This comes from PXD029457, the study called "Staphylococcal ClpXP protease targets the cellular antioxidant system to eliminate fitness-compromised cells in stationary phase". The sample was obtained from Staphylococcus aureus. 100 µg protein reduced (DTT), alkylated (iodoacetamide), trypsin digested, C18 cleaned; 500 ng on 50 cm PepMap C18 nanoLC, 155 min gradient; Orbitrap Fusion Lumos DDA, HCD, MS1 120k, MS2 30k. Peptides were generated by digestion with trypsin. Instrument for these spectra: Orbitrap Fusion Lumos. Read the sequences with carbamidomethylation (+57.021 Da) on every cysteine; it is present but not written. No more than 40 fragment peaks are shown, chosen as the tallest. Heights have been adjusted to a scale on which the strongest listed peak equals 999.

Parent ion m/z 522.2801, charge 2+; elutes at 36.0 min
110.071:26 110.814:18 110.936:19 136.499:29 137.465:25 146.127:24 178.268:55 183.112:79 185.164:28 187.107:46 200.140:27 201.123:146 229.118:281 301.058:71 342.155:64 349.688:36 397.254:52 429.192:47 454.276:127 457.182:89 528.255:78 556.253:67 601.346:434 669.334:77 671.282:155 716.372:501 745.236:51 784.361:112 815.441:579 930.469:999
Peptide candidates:
1) IDVDFGHIK, probability 0.99
Modified residues: none | Formula: C48H74N12O14 | Calculated monoisotopic mass: 1042.5447 Da | Matched intensity: 79% | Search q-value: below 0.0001
Ions assigned:
110.071 26 immonium H
110.814 18 unknown
110.936 19 unknown
136.499 29 unknown
137.465 25 unknown
146.127 24 unknown
178.268 55 unknown
183.112 79 unknown
185.164 28 unknown
187.107 46 unknown
200.140 27 unknown
201.123 146 a2
229.118 281 b2
301.058 71 unknown
342.155 64 int FGH
349.688 36 y6-H2O++
397.254 52 y3
429.192 47 unknown
454.276 127 y4
457.182 89 int DFGH
528.255 78 unknown
556.253 67 unknown
601.346 434 y5
669.334 77 unknown
671.282 155 unknown
716.372 501 y6
745.236 51 unknown
784.361 112 b7
815.441 579 y7
930.469 999 y8